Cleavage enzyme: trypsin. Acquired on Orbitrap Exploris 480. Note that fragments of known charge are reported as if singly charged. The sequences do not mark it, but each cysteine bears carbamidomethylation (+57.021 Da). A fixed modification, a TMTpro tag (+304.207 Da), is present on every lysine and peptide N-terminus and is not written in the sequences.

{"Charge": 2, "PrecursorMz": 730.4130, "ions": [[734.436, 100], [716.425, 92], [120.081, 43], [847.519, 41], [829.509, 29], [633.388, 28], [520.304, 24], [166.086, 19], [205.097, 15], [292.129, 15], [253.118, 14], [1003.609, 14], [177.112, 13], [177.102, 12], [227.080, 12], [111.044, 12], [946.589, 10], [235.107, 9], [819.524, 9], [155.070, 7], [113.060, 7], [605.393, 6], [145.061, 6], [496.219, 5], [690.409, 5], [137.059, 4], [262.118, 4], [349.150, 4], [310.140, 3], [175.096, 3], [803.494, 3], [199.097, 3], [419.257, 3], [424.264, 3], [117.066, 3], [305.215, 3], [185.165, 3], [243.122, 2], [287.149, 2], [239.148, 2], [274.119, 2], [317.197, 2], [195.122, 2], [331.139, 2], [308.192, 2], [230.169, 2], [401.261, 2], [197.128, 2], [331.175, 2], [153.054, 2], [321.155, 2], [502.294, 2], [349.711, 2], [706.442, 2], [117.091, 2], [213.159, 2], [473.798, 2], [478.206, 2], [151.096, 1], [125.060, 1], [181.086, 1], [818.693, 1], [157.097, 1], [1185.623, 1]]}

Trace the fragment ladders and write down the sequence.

The precursor m/z of 730.4130 at charge 2+ translates to a neutral mass of 1458.811 Da.

y series read C-terminus first; origin at water plus a proton (19.018):
y1 166.086: +147.068 = F
y2 253.118: +87.032 = S
y3 310.140: +57.022 = G
From the last y ion to the intact peptide (MH+): 1149.68 = a gap of unknown composition

The b-ion series, read from the N-terminus, with a start of 1.007 (one proton):
b(n) 419.257: +418.250 = a mass that would fit N, or G + G, after taking off the terminal +304.21
b(n) 520.304: +101.047 = T
b(n) 633.388: +113.084 = L/I
b(n) 734.436: +101.048 = T
b(n) 847.519: +113.083 = L/I
b(n) 946.589: +99.070 = V
b(n) 1003.609: +57.020 = G

Between the cleavages of b 1003.609 and y 310.140, by the precursor mass: 147.08 = F

That gives (418.250 Da)TLTLVGFGSF; these steps do not settle the rest. L = Leu or Ile.

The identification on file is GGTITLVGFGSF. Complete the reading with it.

418.250 Da is (tmtpro)-GG, whose residues add up to 418.250.
Total: 1458.804 Da calculated, 1458.811 Da from the precursor.

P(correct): 0.99
Labelled peaks:
166.086 y1+
253.118 y2+
310.140 y3+
419.257 b2+
520.304 b3+
633.388 b4+
734.436 b5+
847.519 b6+
946.589 b7+
1003.609 b8+
235.107 y2-H2O+
292.129 y3-H2O+
496.219 y5-H2O+
502.294 b3-H2O+
716.425 b5-H2O+
829.509 b6-H2O+
605.393 a4+
706.442 a5+
819.524 a6+
117.066 int(GS-CO)
145.061 int(GS)
157.097 int(VG)
177.102 int(GF-CO)
185.165 int(LV-CO)
205.097 int(GF)
213.159 int(LV)
262.118 int(GFG)
349.150 int(GFGS)
120.081 imm(F)
305.215 whole tag